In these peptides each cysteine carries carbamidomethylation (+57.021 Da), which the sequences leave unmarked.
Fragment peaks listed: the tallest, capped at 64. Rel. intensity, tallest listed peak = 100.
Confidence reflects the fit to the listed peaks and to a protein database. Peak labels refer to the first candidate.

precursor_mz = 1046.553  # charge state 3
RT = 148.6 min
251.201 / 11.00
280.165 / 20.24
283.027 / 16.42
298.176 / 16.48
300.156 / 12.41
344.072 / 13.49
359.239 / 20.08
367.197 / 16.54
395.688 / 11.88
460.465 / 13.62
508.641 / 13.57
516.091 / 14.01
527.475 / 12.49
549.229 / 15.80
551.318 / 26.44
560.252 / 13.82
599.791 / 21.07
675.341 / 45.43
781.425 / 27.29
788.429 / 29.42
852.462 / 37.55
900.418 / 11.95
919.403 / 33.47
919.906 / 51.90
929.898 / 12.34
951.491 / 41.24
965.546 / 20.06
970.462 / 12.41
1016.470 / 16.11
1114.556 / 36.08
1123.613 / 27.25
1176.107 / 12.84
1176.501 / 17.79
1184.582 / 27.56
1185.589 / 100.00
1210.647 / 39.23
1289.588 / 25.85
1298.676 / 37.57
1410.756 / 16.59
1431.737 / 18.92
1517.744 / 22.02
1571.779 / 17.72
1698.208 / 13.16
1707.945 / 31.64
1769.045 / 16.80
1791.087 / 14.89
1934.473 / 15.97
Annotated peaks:
- 551.318: y5
- 781.425: y7
- 852.462: y8
- 965.546: y9
- 1123.613: y11
- 1210.647: y12
- 1410.756: y14
- 1707.945: y17
- 560.252: b5
- 900.418: b8
- 1184.582: b11
- 1517.744: b14
- 280.165: int. SPL-H2O
- 298.176: int. SPL
Possible peptides:
1. TLSEEKPDGNIFVSPLSISSALAMVYLGAK: 90%
Mods: none | Theoretical neutral mass: 3136.6366 Da | Share of listed intensity explained: 31% | From protein: Leukocyte elastase inhibitor (SERPINB1, A0A671VW89) | Residues: 75-104 | Organism: Sparus aurata

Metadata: Source organism: Sparus aurata. Sample details: material: liver; trial: net handling; time: 45 days. For digestion, trypsin was used. The peptides were measured on Q Exactive.